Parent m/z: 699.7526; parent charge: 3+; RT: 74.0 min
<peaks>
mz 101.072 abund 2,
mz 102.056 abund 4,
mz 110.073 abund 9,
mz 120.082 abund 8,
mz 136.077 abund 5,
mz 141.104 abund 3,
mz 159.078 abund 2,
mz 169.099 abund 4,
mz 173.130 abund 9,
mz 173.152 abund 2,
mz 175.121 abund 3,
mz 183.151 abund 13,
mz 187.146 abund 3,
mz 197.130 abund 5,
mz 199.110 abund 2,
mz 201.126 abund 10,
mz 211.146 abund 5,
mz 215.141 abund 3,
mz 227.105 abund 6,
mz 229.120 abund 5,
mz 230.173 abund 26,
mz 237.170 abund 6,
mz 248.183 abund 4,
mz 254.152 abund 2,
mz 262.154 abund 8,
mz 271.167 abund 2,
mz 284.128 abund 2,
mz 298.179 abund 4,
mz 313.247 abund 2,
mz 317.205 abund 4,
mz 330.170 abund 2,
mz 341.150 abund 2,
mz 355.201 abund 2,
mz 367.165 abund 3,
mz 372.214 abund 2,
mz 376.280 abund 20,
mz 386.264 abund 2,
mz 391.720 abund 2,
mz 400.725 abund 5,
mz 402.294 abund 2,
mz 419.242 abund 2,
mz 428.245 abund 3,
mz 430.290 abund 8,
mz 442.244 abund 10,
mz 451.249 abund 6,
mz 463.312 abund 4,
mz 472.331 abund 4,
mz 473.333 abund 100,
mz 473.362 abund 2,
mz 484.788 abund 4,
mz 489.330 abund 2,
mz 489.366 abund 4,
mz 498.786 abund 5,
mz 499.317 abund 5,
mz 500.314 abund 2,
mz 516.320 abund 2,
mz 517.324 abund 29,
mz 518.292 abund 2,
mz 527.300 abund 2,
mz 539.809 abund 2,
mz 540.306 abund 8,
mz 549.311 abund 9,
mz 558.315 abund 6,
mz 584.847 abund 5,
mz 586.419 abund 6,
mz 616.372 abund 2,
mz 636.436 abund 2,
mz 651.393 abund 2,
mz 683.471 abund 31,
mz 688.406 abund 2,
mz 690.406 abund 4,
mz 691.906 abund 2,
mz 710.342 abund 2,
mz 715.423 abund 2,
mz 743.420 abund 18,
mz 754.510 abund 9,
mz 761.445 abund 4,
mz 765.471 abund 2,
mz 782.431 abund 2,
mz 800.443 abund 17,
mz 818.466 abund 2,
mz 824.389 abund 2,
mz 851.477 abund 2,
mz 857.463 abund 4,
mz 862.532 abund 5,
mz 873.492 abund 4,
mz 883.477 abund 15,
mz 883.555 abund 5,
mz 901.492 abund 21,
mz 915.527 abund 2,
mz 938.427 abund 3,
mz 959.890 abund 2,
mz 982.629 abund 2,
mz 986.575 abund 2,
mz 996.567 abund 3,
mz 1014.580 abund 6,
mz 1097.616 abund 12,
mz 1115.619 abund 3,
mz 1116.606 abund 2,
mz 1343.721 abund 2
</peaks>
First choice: (tmt)-SLSPEGTLTVEAPLPK(tmt) 99%
Molecular formula: C89[13C]8H163N19[15N]2O29
Theoretical neutral mass: 2096.2135 Da
Precursor error: +10.7 ppm
Intensity explained: 70%
Precursor neutral mass: 2096.236 Da
Explained peaks:
m/z 102.06: immonium E
m/z 141.10: internal AP-28
m/z 159.08: internal GT
m/z 169.10: internal AP
m/z 173.13: internal LS-28
m/z 183.15: internal PL-28
m/z 187.15: internal TL-28
m/z 197.13: internal TL-18
m/z 199.11: internal PE-28
m/z 201.13: internal LS
m/z 211.15: internal PL
m/z 215.14: internal TL
m/z 227.11: internal PE
m/z 229.12: internal VE
m/z 230.17: whole tag
m/z 237.17: y2^2
m/z 284.13: internal PEG
m/z 298.18: internal LSP
m/z 317.21: b1
m/z 330.17: internal TVE
m/z 376.28: y1
m/z 402.29: a2
m/z 430.29: b2
m/z 473.33: y2
m/z 489.33: a3
m/z 499.32: b3-18
m/z 517.32: b3
m/z 586.42: y3
m/z 683.47: y4
m/z 715.42: a5
m/z 743.42: b5
m/z 754.51: y5
m/z 782.43: b6-18
m/z 800.44: b6
m/z 873.49: a7
m/z 883.48: b7-18
m/z 883.56: y6
m/z 901.49: b7
m/z 982.63: y7
m/z 986.58: a8
m/z 996.57: b8-18
m/z 1014.58: b8
m/z 1097.62: b9-18
m/z 1115.62: b9

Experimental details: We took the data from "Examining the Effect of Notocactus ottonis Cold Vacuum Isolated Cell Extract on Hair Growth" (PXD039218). Sample details: organism: Mus musculus; material: skin; treatment: vehicle (propylene glycol, ethanol, water); time: 1 week; fraction: 4. Proteins were digested with trypsin. The instrument in this experiment was Q Exactive; ions were fragmented by HCD.